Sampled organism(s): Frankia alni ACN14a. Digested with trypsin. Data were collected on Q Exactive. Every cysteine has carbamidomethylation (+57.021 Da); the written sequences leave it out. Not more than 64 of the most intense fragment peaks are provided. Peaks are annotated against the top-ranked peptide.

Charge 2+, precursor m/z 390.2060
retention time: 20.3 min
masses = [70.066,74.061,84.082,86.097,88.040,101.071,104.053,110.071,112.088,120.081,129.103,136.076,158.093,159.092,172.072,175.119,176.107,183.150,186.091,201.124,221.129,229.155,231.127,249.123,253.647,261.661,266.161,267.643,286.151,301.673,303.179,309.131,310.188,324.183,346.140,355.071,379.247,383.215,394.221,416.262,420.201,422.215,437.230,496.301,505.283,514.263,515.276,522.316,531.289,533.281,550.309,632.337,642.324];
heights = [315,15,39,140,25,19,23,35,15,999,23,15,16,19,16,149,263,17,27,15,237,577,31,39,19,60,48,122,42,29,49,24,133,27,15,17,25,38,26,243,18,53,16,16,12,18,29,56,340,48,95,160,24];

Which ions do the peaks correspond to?
175.119 [y(1)], 303.179 [y(3)], 416.262 [y(4)], 531.289 [y(5)], 632.337 [y(6)], 249.123 [b(2)], 158.093 [y(1)-17], 286.151 [y(3)-17], 514.263 [y(5)-17], 346.140 [b(3)-18], 221.129 [a(2)], 74.061 [imm(T)], 86.097 [imm(L/I)], 88.040 [imm(D)], 112.088 [imm(R-17)], 120.081 [imm(F)]

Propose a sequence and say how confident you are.
FTDLAGR
Confidence in the match: 0.99
Alternative assignments: none

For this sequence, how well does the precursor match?
Referenced to the computed m/z of 390.2060, the error is +0.1 ppm.

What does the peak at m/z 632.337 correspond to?
The peak at m/z 632.337 belongs to y(6), i.e. the last 6 residues (TDLAGR), charge 1+.

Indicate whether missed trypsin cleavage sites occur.
It has none.